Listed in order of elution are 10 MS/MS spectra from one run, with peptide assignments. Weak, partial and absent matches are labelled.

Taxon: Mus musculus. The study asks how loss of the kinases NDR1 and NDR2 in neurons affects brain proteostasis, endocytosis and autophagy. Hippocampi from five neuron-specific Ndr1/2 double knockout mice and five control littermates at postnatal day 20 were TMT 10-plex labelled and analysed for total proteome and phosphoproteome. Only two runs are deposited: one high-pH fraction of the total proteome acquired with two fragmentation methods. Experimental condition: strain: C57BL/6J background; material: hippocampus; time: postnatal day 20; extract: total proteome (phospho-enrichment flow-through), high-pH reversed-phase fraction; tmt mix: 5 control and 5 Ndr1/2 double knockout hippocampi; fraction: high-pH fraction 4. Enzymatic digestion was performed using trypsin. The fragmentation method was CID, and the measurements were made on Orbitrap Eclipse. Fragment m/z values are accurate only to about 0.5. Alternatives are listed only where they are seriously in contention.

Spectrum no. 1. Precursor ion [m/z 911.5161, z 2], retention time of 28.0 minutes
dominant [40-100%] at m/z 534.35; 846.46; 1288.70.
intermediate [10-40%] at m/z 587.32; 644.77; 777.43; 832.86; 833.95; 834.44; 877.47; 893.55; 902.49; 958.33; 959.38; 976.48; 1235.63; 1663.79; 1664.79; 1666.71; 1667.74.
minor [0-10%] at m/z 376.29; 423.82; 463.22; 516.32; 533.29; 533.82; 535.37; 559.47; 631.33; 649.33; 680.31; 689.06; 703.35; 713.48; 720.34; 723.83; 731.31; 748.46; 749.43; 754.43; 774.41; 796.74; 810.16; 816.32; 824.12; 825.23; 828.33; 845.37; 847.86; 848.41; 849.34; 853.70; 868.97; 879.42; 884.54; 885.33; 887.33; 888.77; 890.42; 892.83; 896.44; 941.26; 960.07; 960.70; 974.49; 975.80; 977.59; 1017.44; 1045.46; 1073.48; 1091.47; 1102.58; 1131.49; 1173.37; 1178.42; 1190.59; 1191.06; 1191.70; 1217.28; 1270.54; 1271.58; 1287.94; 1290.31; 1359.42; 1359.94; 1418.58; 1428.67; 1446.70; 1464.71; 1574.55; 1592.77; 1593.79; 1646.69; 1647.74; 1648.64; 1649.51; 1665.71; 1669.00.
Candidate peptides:
  [TMT6plex]-K[TMT6plex]GSDQAGADASK[TMT6plex] 99%
Calculated monoisotopic mass: 1821.0201 Da; Precursor error: -1.3 ppm; Source protein: Band 4.1-like protein 2 (Epb41l2, O70318)
Annotated peaks:
| m/z | ion |
|---|---|
| 1288.70 | b(9) |
| 846.46 | b(4) |
| 534.35 | y(3) |
| 976.48 | y(8) |
| 1235.63 | y(11) |
| 644.77 | b(9) 2+ |
| 902.49 | prec-H2O 2+ |
| 587.32 | b(1) or b(8) 2+ |
| 777.43 | y(6) |
| 376.29 | y(1) |
| 974.49 | b(5) |
| 848.41 | y(7) |
| 1045.46 | b(6) |
| 649.33 | y(4) |
| 1446.70 | b(11) |
| 463.22 | y(2) |
| 535.37 | y(3) isotope |
| 1091.47 | y(9) |
| 1102.58 | b(7) |
| 516.32 | y(3)-H2O |
| 977.59 | y(8) isotope |
| 559.47 | a(1) |
| 720.34 | y(5) |
| 631.33 | y(4)-H2O |
| 849.34 | y(7) isotope |

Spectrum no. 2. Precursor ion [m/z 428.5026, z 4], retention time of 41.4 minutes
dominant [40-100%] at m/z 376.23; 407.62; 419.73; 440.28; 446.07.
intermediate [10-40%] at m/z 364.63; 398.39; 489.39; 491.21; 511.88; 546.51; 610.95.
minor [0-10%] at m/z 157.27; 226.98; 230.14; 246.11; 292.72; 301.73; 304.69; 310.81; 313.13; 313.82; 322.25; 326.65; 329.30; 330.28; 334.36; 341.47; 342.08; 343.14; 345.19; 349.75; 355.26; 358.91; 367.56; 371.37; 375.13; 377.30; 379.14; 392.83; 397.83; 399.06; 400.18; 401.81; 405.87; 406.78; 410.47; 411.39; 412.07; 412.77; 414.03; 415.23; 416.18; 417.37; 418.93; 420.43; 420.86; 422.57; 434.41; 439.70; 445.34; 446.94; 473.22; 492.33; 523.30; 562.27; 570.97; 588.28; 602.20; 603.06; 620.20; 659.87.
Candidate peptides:
  [TMT6plex]-FLLLPDM[Oxidation]M[Oxidation]IK[TMT6plex] 50%
  other 50%
Annotated peaks:
| m/z | ion |
|---|---|
| 407.62 | b(5) 2+ |
| 376.23 | y(1) |
| 398.39 | b(5)-H2O 2+ |
| 489.39 | y(2) |

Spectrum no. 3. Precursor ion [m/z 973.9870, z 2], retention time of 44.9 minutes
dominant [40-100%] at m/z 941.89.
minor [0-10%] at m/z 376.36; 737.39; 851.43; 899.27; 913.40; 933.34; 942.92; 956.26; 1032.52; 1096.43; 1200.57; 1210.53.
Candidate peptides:
  [TMT6plex]-M[Oxidation]QQNGYENPTYK[TMT6plex] 90%
Calculated monoisotopic mass: 1945.9610 Da; Precursor error: -0.8 ppm; Source protein: Amyloid-beta precursor protein (App, P12023)
Annotated peaks:
| m/z | ion |
|---|---|
| 737.39 | y(4) |
| 851.43 | y(5) |
| 1210.53 | b(8) |
| 1096.43 | b(7) |
| 1200.57 | y(8) |

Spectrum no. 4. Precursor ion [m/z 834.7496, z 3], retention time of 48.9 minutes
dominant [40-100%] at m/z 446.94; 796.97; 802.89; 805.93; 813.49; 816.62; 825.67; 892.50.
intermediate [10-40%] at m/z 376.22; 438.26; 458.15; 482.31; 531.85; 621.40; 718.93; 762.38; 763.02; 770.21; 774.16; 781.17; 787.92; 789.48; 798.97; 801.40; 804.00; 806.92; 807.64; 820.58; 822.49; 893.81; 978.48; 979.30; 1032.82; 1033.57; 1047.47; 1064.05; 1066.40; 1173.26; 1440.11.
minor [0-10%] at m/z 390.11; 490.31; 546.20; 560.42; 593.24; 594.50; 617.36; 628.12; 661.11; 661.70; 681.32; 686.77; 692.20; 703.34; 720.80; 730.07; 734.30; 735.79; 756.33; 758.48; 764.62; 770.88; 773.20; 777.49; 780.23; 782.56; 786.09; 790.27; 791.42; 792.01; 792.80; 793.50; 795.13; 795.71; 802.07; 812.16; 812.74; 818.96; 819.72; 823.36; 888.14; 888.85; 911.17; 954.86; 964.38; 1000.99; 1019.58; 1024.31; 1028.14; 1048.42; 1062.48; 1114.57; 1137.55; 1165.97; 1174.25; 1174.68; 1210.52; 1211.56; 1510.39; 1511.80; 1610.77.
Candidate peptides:
  [TMT6plex]-AHPPM[Oxidation]IAVGSDDSSPNSM[Oxidation]AK[TMT6plex] 99%
Calculated monoisotopic mass: 2501.2296 Da; Precursor error: -1.1 ppm; Source protein: Nucleoporin SEH1 (Seh1l, Q8R2U0)
Annotated peaks:
| m/z | ion |
|---|---|
| 805.93 | y(14) 2+ or b(14) 2+ |
| 892.50 | y(6) or b(6) |
| 446.94 | b(6) 2+ or y(6) 2+ |
| 796.97 | b(14)-H2O 2+ or y(14)-H2O 2+ |
| 438.26 | b(2) |
| 718.93 | b(12) 2+ |
| 482.31 | b(7) 2+ |
| 531.85 | b(8) 2+ |
| 1064.05 | b(19) 2+ |
| 1032.82 | y(18) 2+ |
| 762.38 | b(13) 2+ |
| 376.22 | y(1) |
| 1066.40 | y(8) |
| 770.21 | y(13) 2+ |
| 661.70 | b(11) 2+ |
| 777.49 | y(5)-H2O |
| 1062.48 | b(8) |
| 681.32 | y(4) |
| 490.31 | y(7) 2+ |
| 720.80 | y(12) 2+ |
| 1019.58 | b(18)-H2O 2+ |
| 954.86 | b(17) 2+ |
| 560.42 | b(9) 2+ |

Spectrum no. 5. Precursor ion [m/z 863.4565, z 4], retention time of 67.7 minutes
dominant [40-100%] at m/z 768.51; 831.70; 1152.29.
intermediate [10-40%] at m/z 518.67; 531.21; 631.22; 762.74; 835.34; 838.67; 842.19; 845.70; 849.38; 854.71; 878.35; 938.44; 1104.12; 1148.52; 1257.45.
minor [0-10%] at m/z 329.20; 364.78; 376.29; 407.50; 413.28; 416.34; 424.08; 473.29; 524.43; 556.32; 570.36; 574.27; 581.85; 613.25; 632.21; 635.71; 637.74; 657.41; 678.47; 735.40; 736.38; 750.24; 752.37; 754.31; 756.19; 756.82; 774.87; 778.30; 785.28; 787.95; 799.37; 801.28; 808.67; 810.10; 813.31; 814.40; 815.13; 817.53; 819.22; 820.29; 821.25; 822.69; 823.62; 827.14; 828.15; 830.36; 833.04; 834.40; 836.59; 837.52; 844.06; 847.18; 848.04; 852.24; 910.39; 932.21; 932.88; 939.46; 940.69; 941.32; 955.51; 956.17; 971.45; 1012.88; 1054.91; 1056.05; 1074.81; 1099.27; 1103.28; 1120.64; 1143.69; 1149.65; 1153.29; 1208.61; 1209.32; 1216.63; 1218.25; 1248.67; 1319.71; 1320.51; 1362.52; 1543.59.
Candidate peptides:
  [TMT6plex]-GEGTGPPLPLPPAQPGAEGGGDRGAGDRPSPK[TMT6plex] 99%
Calculated monoisotopic mass: 3449.8057 Da; Precursor error: -2.6 ppm; Source protein: ATPase family AAA domain-containing protein 3A (Atad3a, Q925I1)
Annotated peaks:
| m/z | ion |
|---|---|
| 768.51 | y(22) 3+ |
| 1152.29 | y(22) 2+ |
| 1257.45 | y(24) 2+ |
| 838.67 | y(24) 3+ |
| 938.44 | b(8) |
| 1148.52 | b(10) |
| 631.22 | b(5) |
| 878.35 | y(16) 2+ |
| 939.46 | b(8) isotope |
| 1149.65 | b(10) isotope |
| 955.51 | y(18) 2+ |
| 813.31 | y(5) |
| 574.27 | b(4) |
| 632.21 | b(5) isotope |
| 376.29 | y(1) |
| 1319.71 | b(27) 2+ |
| 613.25 | b(5)-H2O |
| 657.41 | y(4) |
| 814.40 | y(5) isotope |
| 1208.61 | y(23) 2+ |

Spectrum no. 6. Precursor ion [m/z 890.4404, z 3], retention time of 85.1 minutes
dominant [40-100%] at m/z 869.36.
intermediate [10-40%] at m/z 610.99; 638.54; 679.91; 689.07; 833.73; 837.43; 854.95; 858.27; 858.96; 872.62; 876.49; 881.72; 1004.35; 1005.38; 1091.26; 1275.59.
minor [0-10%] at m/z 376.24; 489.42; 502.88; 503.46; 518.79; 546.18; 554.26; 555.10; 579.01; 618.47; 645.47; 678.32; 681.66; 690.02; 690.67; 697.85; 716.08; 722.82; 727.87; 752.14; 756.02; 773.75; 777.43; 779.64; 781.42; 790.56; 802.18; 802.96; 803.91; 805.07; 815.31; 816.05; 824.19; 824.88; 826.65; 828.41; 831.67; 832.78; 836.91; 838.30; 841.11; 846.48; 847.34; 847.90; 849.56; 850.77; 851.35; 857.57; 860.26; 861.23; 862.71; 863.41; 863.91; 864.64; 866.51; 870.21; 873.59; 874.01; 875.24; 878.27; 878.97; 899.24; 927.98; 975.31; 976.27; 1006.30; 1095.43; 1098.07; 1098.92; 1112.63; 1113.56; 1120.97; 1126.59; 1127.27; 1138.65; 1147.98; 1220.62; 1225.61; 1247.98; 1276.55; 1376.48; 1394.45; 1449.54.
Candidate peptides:
  [Acetyl]-M[Oxidation]EVPRLDHALSSPSSPC[Carbamidomethyl]EEIK[TMT6plex] 99%
Calculated monoisotopic mass: 2668.3039 Da; Precursor error: -1.7 ppm; Source protein: Phytanoyl-CoA hydroxylase-interacting protein-like (Phyhipl, Q8BGT8)
Annotated peaks:
| m/z | ion |
|---|---|
| 1004.35 | y(6) |
| 881.72 | b(16) 2+ |
| 638.54 | y(9) 2+ |
| 1275.59 | y(9) |
| 1091.26 | b(19) 2+ or y(7) |
| 833.73 | b(15) 2+ |
| 610.99 | b(10) 2+ |
| 376.24 | y(1) |
| 1276.55 | y(9) isotope |
| 554.26 | b(9) 2+ |
| 1394.45 | b(12) |
| 1220.62 | b(10) |
| 1449.54 | y(11) |
| 899.24 | b(7) |

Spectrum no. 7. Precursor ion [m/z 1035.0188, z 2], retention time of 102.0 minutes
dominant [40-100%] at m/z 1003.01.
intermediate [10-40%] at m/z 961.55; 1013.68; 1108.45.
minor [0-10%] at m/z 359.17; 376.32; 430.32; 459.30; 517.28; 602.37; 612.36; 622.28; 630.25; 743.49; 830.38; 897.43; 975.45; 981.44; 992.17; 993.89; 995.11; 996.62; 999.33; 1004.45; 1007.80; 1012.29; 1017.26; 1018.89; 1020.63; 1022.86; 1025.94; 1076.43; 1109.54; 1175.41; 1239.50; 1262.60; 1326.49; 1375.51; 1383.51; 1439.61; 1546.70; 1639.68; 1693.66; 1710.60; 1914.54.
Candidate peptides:
  [TMT6plex]-EASILSYDGSMYM[Oxidation]K[TMT6plex] 90%
  [TMT6plex]-EATVLSYDGSMYM[Oxidation]K[TMT6plex] 5%
Calculated monoisotopic mass: 2068.0263 Da; Precursor error: -1.6 ppm
Annotated peaks, taking the likeliest candidate:
| m/z | ion |
|---|---|
| 1108.45 | b(8) |
| 961.55 | y(6) |
| 743.49 | b(5) |
| 1326.49 | y(9) |
| 630.25 | b(4) |
| 1439.61 | y(10) |
| 517.28 | b(3) |
| 830.38 | b(6) |
| 975.45 | b(7)-H2O |
| 1239.50 | y(8) |
| 1109.54 | b(8) isotope |
| 1076.43 | y(7) |
| 1546.70 | b(12) |
| 376.32 | y(1) |

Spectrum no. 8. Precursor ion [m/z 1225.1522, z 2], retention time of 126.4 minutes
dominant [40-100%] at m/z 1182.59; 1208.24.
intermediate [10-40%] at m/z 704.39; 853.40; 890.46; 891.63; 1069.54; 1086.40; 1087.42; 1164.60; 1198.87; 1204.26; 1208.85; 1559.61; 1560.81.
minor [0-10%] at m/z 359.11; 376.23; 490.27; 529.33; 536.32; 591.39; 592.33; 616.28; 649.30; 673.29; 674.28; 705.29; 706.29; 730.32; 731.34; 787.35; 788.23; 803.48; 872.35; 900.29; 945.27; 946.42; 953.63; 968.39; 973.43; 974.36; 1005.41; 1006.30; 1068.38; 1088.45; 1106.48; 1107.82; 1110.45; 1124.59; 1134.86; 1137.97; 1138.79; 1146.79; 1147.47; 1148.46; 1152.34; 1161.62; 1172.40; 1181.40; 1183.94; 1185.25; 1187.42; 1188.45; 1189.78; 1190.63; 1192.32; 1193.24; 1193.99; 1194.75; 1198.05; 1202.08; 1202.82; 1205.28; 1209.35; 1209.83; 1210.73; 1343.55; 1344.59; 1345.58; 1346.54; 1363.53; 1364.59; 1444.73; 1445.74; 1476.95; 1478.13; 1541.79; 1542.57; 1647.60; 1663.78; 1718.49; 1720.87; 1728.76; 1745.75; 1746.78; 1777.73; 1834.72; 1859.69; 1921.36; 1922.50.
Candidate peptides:
  [TMT6plex]-EGLSGGGWLEQTDSVLTNK[TMT6plex] 99%
Calculated monoisotopic mass: 2448.2902 Da; Precursor error: -0.1 ppm; Source protein: WD repeat and FYVE domain-containing protein 3 (Wdfy3, Q6VNB8)
Annotated peaks:
| m/z | ion |
|---|---|
| 890.46 | y(6) |
| 1069.54 | b(9)-NH3 |
| 891.63 | y(6) isotope |
| 1559.61 | b(13) |
| 704.39 | y(4) |
| 1086.40 | b(9) |
| 591.39 | y(3) |
| 973.43 | b(8) |
| 1363.53 | y(10) |
| 787.35 | b(7) |
| 1106.48 | y(8) |
| 376.23 | y(1) |
| 705.29 | y(4) isotope |
| 1343.55 | b(11) |
| 529.33 | b(3) |
| 616.28 | b(4) |
| 1005.41 | y(7) |
| 490.27 | y(2) |
| 1728.76 | b(15)-NH3 |
| 1444.73 | b(12) |
| 1745.75 | b(15) |
| 673.29 | b(5) |
| 730.32 | b(6) |
| 788.23 | b(7) isotope |
| 803.48 | y(5) |
| 1068.38 | b(9)-H2O |
| 1445.74 | b(12) isotope |
| 1541.79 | b(13)-H2O |
| 592.33 | y(3) isotope |

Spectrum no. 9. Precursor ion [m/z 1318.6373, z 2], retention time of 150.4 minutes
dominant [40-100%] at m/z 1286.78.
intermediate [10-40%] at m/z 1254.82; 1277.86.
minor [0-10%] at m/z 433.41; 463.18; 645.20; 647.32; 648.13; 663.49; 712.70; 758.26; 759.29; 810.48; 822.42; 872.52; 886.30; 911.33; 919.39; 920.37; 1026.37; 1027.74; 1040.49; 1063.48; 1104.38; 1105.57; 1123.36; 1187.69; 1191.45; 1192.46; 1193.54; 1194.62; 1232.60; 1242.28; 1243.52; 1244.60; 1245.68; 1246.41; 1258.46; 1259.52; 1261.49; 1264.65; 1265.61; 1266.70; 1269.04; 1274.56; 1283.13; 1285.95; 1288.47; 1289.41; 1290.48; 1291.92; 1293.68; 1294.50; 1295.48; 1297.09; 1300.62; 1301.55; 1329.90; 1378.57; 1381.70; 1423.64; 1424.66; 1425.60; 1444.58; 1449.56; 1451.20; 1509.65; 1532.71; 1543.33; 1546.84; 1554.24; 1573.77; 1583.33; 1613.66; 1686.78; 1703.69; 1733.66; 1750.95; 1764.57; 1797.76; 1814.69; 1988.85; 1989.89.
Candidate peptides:
  [TMT6plex]-GSM[Oxidation]WDQLEDAAM[Oxidation]ETFSLSK[TMT6plex] 90%
Calculated monoisotopic mass: 2635.2552 Da; Precursor error: +1.9 ppm; Source protein: MAP kinase-activating death domain protein (Madd, Q80U28)
Annotated peaks:
| m/z | ion |
|---|---|
| 822.42 | b(5) |
| 1329.90 | y(10) |
| 1192.46 | b(8) |
| 663.49 | y(4) |
| 1258.46 | y(9) |
| 911.33 | y(6) |
| 1187.69 | y(8) |
| 1259.52 | y(9) isotope |
| 1193.54 | b(8) isotope |

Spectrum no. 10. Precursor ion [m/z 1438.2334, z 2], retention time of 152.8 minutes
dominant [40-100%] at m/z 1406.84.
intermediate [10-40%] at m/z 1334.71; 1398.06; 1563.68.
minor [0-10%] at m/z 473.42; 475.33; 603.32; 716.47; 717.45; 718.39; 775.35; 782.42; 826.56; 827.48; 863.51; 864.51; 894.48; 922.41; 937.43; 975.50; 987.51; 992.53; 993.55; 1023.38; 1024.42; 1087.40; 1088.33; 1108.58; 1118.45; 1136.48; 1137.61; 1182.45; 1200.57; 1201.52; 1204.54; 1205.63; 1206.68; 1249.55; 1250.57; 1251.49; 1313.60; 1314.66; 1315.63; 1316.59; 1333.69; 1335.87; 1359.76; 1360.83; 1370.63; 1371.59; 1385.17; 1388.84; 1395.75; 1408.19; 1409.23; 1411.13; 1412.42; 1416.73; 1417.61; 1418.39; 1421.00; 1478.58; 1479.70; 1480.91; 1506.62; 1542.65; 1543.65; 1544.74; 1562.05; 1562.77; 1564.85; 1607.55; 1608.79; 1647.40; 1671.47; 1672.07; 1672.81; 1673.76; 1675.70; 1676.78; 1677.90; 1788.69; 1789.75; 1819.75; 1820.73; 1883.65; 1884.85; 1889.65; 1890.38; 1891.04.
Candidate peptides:
  [TMT6plex]-SNM[Oxidation]GFGFTIIGGDEPDEFLQVK[TMT6plex] 99%
Calculated monoisotopic mass: 2874.4515 Da; Precursor error: +0.2 ppm
Annotated peaks:
| m/z | ion |
|---|---|
| 1333.69 | y(9) |
| 1204.54 | y(8) |
| 992.53 | y(6) |
| 1562.77 | y(12) |
| 1205.63 | y(8) isotope |
| 993.55 | y(6) isotope |
| 1313.60 | b(10) |
| 1314.66 | b(10) isotope |
| 1542.65 | b(13) |
| 1200.57 | b(9) |
| 1675.70 | y(13) |
| 603.32 | y(3) |
| 1201.52 | b(9) isotope |
| 1370.63 | b(11) |
| 1371.59 | b(11) isotope |